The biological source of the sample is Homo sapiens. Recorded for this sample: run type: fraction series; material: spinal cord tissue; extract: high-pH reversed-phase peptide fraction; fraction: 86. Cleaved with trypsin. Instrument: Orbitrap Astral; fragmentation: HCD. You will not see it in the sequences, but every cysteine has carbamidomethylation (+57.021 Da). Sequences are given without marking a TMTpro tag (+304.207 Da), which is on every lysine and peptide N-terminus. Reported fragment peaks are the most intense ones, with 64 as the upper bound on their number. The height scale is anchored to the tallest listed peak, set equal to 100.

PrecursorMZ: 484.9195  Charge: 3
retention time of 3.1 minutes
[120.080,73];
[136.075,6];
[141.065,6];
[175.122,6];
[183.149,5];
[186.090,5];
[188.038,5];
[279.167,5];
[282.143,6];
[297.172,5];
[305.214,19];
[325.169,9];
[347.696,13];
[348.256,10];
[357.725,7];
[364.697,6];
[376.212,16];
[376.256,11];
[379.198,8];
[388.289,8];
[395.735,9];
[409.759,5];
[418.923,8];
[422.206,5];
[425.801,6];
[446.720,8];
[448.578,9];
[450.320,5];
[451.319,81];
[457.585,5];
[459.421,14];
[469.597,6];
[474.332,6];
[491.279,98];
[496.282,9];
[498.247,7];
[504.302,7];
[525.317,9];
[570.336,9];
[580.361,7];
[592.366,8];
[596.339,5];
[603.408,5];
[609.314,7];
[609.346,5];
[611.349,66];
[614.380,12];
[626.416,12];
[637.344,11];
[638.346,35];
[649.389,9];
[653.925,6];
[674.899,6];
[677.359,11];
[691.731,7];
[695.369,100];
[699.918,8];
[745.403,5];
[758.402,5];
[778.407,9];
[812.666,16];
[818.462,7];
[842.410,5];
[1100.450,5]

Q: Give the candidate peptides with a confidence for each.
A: ADFGM[+15.9949]CK (very high, 99%)

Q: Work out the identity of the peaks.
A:
  120.080 immonium F
  305.214 tag ion
  348.256 a1
  376.256 b1
  451.319 y1
  491.279 b2
  611.349 y2
  638.346 b3
  677.359 b4-H2O
  695.369 b4
  778.407 b5-CH4SO
  842.410 b5

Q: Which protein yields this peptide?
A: Protein kinase C alpha type (PRKCA, P17252), residues 480 to 486; number of other genes with the same peptide: 5.

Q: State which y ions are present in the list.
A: y1 and y2.

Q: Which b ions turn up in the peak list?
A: b1, b2, b3, b4 and b5.